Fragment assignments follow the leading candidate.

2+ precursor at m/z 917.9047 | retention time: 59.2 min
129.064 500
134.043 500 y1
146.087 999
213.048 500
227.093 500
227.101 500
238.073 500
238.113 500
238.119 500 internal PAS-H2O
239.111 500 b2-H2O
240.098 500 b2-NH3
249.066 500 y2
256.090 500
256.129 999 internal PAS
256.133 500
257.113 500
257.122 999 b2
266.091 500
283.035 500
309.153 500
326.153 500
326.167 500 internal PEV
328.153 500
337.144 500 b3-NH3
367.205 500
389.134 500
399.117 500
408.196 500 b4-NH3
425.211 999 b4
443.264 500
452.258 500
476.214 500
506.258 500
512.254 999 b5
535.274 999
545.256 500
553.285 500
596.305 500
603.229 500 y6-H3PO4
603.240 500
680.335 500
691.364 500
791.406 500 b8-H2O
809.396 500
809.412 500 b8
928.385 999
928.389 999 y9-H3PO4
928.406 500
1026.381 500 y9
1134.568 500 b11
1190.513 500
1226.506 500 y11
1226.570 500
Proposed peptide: QQPASPVTPEVVS(ph)DADD
Match confidence: highly likely
Modifications: phosphorylation on S13
Elemental formula: C73H116N19O34P
Calculated monoisotopic mass: 1833.7670 Da
Error: +15.2 ppm
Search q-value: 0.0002
Observed mass: 1833.795 Da

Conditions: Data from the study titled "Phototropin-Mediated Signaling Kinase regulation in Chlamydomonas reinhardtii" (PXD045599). The analysed material came from Chlamydomonas reinhardtii. Enzyme used for proteolysis: trypsin. Acquisition instrument: TripleTOF 5600.